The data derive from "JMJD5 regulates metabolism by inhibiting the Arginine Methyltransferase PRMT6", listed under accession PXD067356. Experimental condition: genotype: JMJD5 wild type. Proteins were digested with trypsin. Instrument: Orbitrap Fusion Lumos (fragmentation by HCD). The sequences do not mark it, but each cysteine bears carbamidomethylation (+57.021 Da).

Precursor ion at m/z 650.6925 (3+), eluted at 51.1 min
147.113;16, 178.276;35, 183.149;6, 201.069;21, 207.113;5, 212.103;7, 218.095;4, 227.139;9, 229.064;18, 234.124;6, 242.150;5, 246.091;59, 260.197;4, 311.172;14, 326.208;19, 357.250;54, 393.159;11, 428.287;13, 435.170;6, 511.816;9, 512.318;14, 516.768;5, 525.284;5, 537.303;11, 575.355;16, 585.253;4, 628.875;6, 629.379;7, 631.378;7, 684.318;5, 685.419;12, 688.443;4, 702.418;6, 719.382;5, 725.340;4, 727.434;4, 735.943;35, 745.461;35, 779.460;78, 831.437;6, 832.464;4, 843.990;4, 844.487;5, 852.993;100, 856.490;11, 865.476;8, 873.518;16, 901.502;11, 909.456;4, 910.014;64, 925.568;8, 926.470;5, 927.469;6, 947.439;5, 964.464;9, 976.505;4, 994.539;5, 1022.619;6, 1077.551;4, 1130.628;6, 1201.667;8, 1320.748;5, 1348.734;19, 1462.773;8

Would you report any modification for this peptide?
No modifications to list.

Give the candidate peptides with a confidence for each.
MNFSTLRNIQGLFAPLK, probability 99%

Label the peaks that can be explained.
y1: 147.113
y2: 260.197
y3: 357.250
y4: 428.287
y5: 575.355
y6: 688.443
y7: 745.461
y8: 873.518
y11^2: 628.875
y12^2: 685.419
y13^2: 735.943
y14^2: 779.460
y15^2: 852.993
y16^2: 910.014
b2: 246.091
b3: 393.159
b8: 964.464
b9: 1077.551
y8-NH3: 856.490
y13-NH3^2: 727.434
y15-H2O^2: 843.990
y15-NH3^2: 844.487
y16-NH3^2: 901.502
b2-NH3: 229.064
b8-NH3: 947.439
a2: 218.095
IQ internal: 242.150
y11^2 isotope: 629.379

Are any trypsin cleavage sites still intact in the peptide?
Cleavage was missed after R7, for a total of 1.